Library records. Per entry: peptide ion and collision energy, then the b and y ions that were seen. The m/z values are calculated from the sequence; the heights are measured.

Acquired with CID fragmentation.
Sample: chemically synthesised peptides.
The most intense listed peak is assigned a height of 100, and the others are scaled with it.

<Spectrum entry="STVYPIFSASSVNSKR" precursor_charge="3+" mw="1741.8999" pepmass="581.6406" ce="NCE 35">
<mz_values>777.917 728.383 646.852 189.087 451.219 288.155 603.357 504.289 541.783 598.325 468.249 389.214 828.441 935.490 690.389 661.356 548.271 175.119 390.246 252.648 848.458 424.733 808.424 302.182 303.214 895.456 1292.696 966.493 1195.643 1053.525 195.627</mz_values>
<intensity_values>100 74 49 4 3 2 2 1 1 1 1 1 1 1 1 1 1 1 1 1 1 1 1 1 1 1 1 1 1 1 1</intensity_values>
<ion>"y(14)^2+" "y(13)^2+" "y(12)^2+" "b(2)" "b(4)" "b(3)" "y(5)" "y(4)" "y(10)^2+" "y(11)^2+" "y(9)^2+" "y(7)^2+" "y(15)^2+" "y(9)" "y(6)" "b(6)" "b(5)" "y(1)" "y(3)" "y(4)^2+" "y(8)" "y(8)^2+" "b(7)" "y(5)^2+" "y(2)" "b(8)" "y(12)" "b(9)" "y(11)" "b(10)" "y(3)^2+"</ion>
</Spectrum>

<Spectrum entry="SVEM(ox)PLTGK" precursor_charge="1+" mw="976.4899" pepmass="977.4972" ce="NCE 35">
<mz_values>515.319 662.354 774.370 791.397 673.323 463.186 831.392 305.182 418.266 560.238 316.150 890.465</mz_values>
<intensity_values>100 37 22 20 12 9 9 6 2 2 1 1</intensity_values>
<ion>"y(5)" "y(6)" "b(7)" "y(7)" "b(6)" "b(4)" "b(8)" "y(3)" "y(4)" "b(5)" "b(3)" "y(8)"</ion>
</Spectrum>

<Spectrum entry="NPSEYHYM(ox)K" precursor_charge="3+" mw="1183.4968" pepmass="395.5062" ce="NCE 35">
<mz_values>535.734 487.208 379.171 364.654 212.103 443.692 519.703 457.212 428.178 297.639 594.270 757.334 446.185 299.135 147.113 147.578 294.148 591.241 229.109 886.376 973.408 891.363 728.300</mz_values>
<intensity_values>100 52 23 7 6 6 4 4 3 2 1 1 1 1 1 1 1 1 1 1 1 1 1</intensity_values>
<ion>"y(8)^2+" "y(7)^2+" "y(5)^2+" "b(6)^2+" "b(2)" "y(6)^2+" "b(8)^2+" "y(3)" "b(4)" "y(4)^2+" "y(4)" "y(5)" "b(7)^2+" "b(3)" "y(1)" "y(2)^2+" "y(2)" "b(5)" "y(3)^2+" "y(6)" "y(7)" "b(7)" "b(6)"</ion>
</Spectrum>

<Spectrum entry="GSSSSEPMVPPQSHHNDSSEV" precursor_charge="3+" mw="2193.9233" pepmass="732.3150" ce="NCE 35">
<mz_values>667.292 982.426 862.361 535.199 887.876 536.220 974.908 1333.577 406.157 773.341 931.392 319.125 618.766 421.193 763.293 704.812 334.161 650.263 506.210 394.164 959.414 1011.413 247.129 1069.458 787.322 232.093 1236.524 1184.525 570.239 1432.645</mz_values>
<intensity_values>100 38 22 15 4 4 3 3 2 2 1 1 1 1 1 1 1 1 1 1 1 1 1 1 1 1 1 1 1 1</intensity_values>
<ion>"y(12)^2+" "y(18)^2+" "b(9)" "b(6)" "b(17)^2+" "y(5)" "b(19)^2+" "y(12)" "b(5)" "b(15)^2+" "b(18)^2+" "b(4)" "y(11)^2+" "y(4)" "b(8)" "b(14)^2+" "y(3)" "y(6)" "y(9)^2+" "y(7)^2+" "b(10)" "y(9)" "y(2)" "y(20)^2+" "y(7)" "b(3)" "y(11)" "b(12)" "y(10)^2+" "y(13)"</ion>
</Spectrum>

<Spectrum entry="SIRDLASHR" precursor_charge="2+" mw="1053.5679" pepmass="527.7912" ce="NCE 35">
<mz_values>583.331 880.464 472.251 698.358 175.119 470.247 399.210 484.275 440.735 427.733 357.224 743.405 656.373 312.178 585.336 201.123 854.459 372.206 293.171 292.169</mz_values>
<intensity_values>100 70 69 45 40 32 24 21 17 14 13 13 11 10 7 7 5 5 2 2</intensity_values>
<ion>"y(5)" "b(8)" "b(4)" "y(6)" "y(1)" "y(4)" "y(3)" "y(8)^2+" "b(8)^2+" "y(7)^2+" "b(3)" "b(7)" "b(6)" "y(2)" "b(5)" "b(2)" "y(7)" "b(7)^2+" "b(5)^2+" "y(5)^2+"</ion>
</Spectrum>

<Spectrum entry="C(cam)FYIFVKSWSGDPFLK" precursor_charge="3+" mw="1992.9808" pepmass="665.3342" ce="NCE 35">
<mz_values>843.948 762.417 705.874 504.318 763.398 659.818 471.170 582.806 949.478 632.340 584.254 830.391 308.106 745.842 924.445 676.366 475.243 731.322 1036.510 619.345 917.482 616.302 523.262 794.369 688.329 1045.518 1231.597 260.197 407.265 958.486 310.176 1164.605 382.203 204.136 1410.742</mz_values>
<intensity_values>100 42 36 33 28 24 20 18 16 16 12 10 10 10 9 7 7 7 7 7 7 6 4 4 3 3 2 2 2 2 1 1 1 1 1</intensity_values>
<ion>"y(14)^2+" "y(13)^2+" "y(12)^2+" "y(4)" "y(7)" "b(10)^2+" "b(3)" "y(10)^2+" "y(8)" "y(11)^2+" "b(4)" "b(6)" "b(2)" "b(12)^2+" "b(15)^2+" "y(6)" "y(8)^2+" "b(5)" "y(9)" "y(5)" "y(15)^2+" "b(9)^2+" "b(8)^2+" "b(13)^2+" "b(11)^2+" "b(8)" "b(9)" "y(2)" "y(3)" "b(7)" "y(5)^2+" "y(10)" "y(7)^2+" "y(3)^2+" "y(12)"</ion>
</Spectrum>